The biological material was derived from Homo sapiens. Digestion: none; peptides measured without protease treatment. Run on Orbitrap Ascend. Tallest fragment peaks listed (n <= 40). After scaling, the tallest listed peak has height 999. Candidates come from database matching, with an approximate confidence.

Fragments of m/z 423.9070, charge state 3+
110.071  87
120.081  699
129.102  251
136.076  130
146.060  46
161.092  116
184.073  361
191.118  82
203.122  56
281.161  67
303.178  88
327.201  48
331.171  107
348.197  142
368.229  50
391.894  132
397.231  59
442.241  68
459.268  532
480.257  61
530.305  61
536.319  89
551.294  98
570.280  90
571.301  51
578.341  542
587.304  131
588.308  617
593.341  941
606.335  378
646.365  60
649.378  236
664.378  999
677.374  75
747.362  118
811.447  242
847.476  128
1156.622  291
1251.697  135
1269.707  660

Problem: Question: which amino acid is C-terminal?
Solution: The residue is leucine or isoleucine (L/I).

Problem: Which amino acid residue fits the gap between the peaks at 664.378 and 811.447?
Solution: gap=147.069; residue=phenylalanine (F); residue mass=147.068

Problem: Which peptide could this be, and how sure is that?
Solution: RSSKFAGTRFL
Estimated confidence: very high
Close rivals: none

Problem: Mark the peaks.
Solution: 536.319 -> y4, 593.341 -> y5, 664.378 -> y6, 811.447 -> y7, 331.171 -> b3, 459.268 -> b4, 606.335 -> b5, 677.374 -> b6, 646.365 -> y6-H2O, 442.241 -> b4-NH3, 303.178 -> a3, 578.341 -> a5, 649.378 -> a6, 1269.707 -> prec, 120.081 -> imm F

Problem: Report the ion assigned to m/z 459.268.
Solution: At m/z 459.268: b4, corresponding to the first 4 residues (RSSK), charge 1+.